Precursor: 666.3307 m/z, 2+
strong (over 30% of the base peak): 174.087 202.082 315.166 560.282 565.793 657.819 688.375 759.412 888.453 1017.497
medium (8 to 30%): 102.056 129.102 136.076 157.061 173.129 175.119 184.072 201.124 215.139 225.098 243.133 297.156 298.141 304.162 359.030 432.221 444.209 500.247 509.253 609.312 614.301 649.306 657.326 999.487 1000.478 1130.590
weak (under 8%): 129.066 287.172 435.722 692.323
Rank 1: NSLEEAKQQER [very high]
PTMs: none | Chemical formula: C53H90N18O22 | Calculated monoisotopic mass: 1330.6477 Da | Precursor mass error: -0.6 ppm | Intensity explained: 88% | Bond coverage: 10 of 10 | Organism: Homo sapiens | Measured neutral mass: 1330.647 Da | Residues whose order the peaks leave open: none
Assignments:
1017.497 y8+
888.453 y7+
202.082 b2+
759.412 y6+
688.375 y5+
315.166 b3+
560.282 y4+
565.793 y9++
657.819 parent-NH3++
174.087 a2+
175.119 y1+
297.156 b3-H2O+
1130.590 y9+
609.312 y10++
432.221 y3+
999.487 y8-H2O+
243.133 LE internal
509.253 y8++
184.072 b2-H2O+
500.247 y8-H2O++
444.209 b4+
173.129 SL-CO internal
298.141 b3-NH3+
304.162 y2+
102.056 immonium E
1000.478 y8-NH3+
201.124 SL internal
657.326 parent-H2O++
215.139 LE-CO internal
287.172 a3+
435.722 y7-H2O++

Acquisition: This one is from Homo sapiens. Experimental condition: material: ejaculated spermatozoa. Proteolysis was carried out with trypsin. Precursors were fragmented using HCD.